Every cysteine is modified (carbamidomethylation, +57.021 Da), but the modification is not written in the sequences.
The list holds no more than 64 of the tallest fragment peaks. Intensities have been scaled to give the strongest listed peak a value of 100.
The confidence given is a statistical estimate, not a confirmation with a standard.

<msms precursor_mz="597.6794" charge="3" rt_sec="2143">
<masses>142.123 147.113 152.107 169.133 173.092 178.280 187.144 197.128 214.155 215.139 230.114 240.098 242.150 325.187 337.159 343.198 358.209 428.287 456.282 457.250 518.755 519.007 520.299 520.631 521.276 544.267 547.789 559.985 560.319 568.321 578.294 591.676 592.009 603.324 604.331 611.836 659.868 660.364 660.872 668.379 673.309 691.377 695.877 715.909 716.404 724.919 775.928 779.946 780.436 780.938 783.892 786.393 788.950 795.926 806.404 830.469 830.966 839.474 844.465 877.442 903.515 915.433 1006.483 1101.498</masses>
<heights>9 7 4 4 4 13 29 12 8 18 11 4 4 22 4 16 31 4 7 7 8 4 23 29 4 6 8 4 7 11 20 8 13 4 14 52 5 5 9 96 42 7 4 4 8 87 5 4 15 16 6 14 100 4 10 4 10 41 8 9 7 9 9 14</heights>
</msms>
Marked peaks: y1 +K (147.113); y9++ (568.321); y10++ +S (611.836); y11++ +L (668.379); y12++ +I (724.919); y13++ +Q (788.950); y14++ +T (839.474); y14+++ (559.985); b2 +LT (215.139); b3 +Q (343.198); b4 +I (456.282); y10-NH3++ (603.324); y11-NH3++ (659.868); y12-H2O++ (715.909); y12-NH3++ (716.404); y13-H2O++ (779.946); y13-NH3++ (780.436); y14-H2O++ (830.469); y14-NH3++ (830.966); b2-H2O (197.128); b3-H2O (325.187); a2 (187.144); a4 (428.287); parent-H2O+++ (591.676); parent-NH3+++ (592.009); int. QI-CO (214.155); int. TQ (230.114); int. QI (242.150); y14+++ M+1 (560.319); y11-NH3++ M+1 (660.364); y13-NH3++ M+1 (780.938)
Possible sequences:
  LTQILSYLRQGTRNK - 99%
Modified residues: none; Elemental formula: C78H135N25O23; Mass error: +0.1 ppm; Cleavages seen: 7 of 14; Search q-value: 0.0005

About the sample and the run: Species in the dataset: Homo sapiens and Mus musculus. Protein digestion was performed with trypsin. Data were collected with HCD fragmentation on Orbitrap Fusion Lumos.